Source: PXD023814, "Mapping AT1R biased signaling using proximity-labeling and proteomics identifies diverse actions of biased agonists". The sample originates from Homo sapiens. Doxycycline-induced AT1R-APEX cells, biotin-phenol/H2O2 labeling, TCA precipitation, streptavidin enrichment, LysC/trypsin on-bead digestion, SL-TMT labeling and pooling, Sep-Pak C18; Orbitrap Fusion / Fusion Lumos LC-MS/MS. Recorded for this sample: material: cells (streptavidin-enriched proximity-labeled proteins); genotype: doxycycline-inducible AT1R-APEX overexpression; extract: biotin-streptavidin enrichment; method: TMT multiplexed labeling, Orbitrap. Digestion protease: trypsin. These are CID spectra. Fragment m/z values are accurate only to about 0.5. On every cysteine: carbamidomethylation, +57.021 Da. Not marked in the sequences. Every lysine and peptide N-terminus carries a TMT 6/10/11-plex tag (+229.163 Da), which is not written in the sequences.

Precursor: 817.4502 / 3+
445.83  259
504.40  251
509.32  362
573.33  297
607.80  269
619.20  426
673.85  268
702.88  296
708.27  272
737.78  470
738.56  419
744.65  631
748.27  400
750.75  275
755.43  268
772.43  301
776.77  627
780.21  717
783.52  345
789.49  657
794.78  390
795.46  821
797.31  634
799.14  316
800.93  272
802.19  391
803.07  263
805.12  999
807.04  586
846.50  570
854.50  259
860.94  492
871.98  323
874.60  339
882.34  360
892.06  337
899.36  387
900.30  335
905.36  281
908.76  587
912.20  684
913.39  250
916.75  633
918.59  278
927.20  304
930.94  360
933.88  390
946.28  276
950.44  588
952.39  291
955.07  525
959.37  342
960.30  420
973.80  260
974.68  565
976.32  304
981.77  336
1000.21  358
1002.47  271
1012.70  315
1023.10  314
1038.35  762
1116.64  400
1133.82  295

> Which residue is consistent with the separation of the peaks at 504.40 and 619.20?
With a residue mass of 115.03, aspartate (D) matches the gap of 114.80.

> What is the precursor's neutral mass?
Result 2449.329 Da; calc: (m/z − 1.00728) × 3.

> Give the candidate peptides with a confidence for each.
NLHNPIVQSLEDLEDQK
Assignment confidence: 0.99

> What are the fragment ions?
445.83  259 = ?
504.40  251 = y2
509.32  362 = b7^2
573.33  297 = b8^2
607.80  269 = b9-H2O^2
619.20  426 = y3
673.85  268 = b10^2
702.88  296 = ?
708.27  272 = b4
737.78  470 = b11^2
738.56  419 = ?
744.65  631 = ?
748.27  400 = y4
750.75  275 = ?
755.43  268 = ?
772.43  301 = ?
776.77  627 = ?
780.21  717 = ?
783.52  345 = ?
789.49  657 = ?
794.78  390 = ?
795.46  821 = b12^2
797.31  634 = ?
799.14  316 = ?
800.93  272 = ?
802.19  391 = ?
803.07  263 = ?
805.12  999 = ?
807.04  586 = ?
846.50  570 = ?
854.50  259 = ?
860.94  492 = ?
871.98  323 = y13^2
874.60  339 = ?
882.34  360 = ?
892.06  337 = ?
899.36  387 = ?
900.30  335 = ?
905.36  281 = ?
908.76  587 = ?
912.20  684 = ?
913.39  250 = ?
916.75  633 = b14^2
918.59  278 = b6
927.20  304 = ?
930.94  360 = ?
933.88  390 = ?
946.28  276 = ?
950.44  588 = ?
952.39  291 = ?
955.07  525 = ?
959.37  342 = ?
960.30  420 = ?
973.80  260 = b15^2
974.68  565 = ?
976.32  304 = y6
981.77  336 = ?
1000.21  358 = ?
1002.47  271 = ?
1012.70  315 = ?
1023.10  314 = ?
1038.35  762 = ?
1116.64  400 = ?
1133.82  295 = ?

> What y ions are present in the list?
y2, y3, y4, y6 and y13.

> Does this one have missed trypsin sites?
The peptide contains none.

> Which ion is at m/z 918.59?
m/z 918.59 is assigned as b6, that is, the first 6 residues (NLHNPI), charge 1+.